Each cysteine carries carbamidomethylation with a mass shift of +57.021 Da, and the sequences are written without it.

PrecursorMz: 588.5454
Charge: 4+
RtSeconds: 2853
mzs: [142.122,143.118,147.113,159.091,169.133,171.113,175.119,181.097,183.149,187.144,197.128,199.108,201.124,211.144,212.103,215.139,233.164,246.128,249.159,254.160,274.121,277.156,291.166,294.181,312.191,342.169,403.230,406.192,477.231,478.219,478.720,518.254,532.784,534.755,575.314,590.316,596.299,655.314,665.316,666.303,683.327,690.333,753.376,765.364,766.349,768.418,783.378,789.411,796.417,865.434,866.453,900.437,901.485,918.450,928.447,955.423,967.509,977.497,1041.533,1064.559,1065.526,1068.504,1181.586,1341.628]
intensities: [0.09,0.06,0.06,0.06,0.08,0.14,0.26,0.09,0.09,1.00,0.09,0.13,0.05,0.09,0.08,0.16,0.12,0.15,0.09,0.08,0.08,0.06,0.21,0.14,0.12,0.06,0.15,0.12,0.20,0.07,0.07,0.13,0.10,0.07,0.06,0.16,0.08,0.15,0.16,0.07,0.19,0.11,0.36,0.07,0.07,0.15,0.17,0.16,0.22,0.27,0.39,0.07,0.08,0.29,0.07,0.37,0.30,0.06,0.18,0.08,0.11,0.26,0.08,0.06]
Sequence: TIPRPNMSICILGDQHDIDR 0.99
Chemical formula: C98H163N31O32S2; Precursor error: +0.1 ppm; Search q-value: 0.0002; Precursor neutral mass: 2350.152 Da; Termini: one end was not made by the enzyme; Residues the ladder does not order: T1-I2, R4-I9, G13-D14, I18-D19
Fragment ions:
175.119,y1
403.230,y3
518.254,y4
655.314,y5
783.378,y6
955.423,y8
478.219,y8++
1068.504,y9
534.755,y9++
1181.586,y10
1341.628,y11
215.139,b2
312.191,b3
765.364,y6-H2O
766.349,y6-NH3
197.128,b2-H2O
294.181,b3-H2O
187.144,a2
596.299,int PRPNM
683.327,int PRPNMS
478.720,y8++ 13C

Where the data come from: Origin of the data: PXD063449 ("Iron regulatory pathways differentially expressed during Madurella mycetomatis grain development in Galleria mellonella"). The sample originates from Madurella mycetomatis. The sample: strain: MM55; material: mycelia; treatment: iron limitation; time: 7 days; medium: iron-deplete yeast nitrogen base with glucose and glutamine, pH 6.5; extract: SDS lysate, FASP tryptic digest. The digesting enzyme was trypsin. Fragmentation by HCD; spectra measured on Q Exactive.